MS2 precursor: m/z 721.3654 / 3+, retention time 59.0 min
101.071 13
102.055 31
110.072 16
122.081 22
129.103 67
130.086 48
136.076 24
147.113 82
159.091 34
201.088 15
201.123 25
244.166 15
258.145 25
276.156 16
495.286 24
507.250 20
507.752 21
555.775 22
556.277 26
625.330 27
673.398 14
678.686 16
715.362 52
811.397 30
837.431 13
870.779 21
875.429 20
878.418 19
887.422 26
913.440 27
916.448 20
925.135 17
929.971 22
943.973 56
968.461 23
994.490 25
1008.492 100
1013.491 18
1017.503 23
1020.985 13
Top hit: EALAQREDMEERITTLEK
P(correct): 90%
Competing matches: none found
Matched intensity: 58%; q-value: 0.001; Protein: Liprin-alpha-3 (Ppfia3, P60469); Location: 293-310; Organism: Mus musculus; Order not shown by the fragments: E1-A2, L3-D8, M9-E10, E11-T15
Interpreted peaks:
mz,ion
101.071,Q immonium
102.055,a1
129.103,y1-H2O
130.086,y1-NH3
147.113,y1
201.088,b2
258.145,y2-H2O
276.156,y2
495.286,y8(2+)
625.330,y10(2+)
715.362,parent-H2O(3+)
878.418,b15-H2O(2+)
887.422,b15(2+)
913.440,b8
916.448,y15-NH3(2+)
943.973,b16(2+)
1008.492,b17(2+)

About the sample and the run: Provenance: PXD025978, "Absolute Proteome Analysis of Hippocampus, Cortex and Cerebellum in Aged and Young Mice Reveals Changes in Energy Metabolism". The origin of the sample is Mus musculus. Recorded for this sample: strain: C57BL/10J; extract: SDS lysate, MED FASP LysC and trypsin digest. Protease for the digest: trypsin. How were the spectra acquired? On Q Exactive HF, using HCD.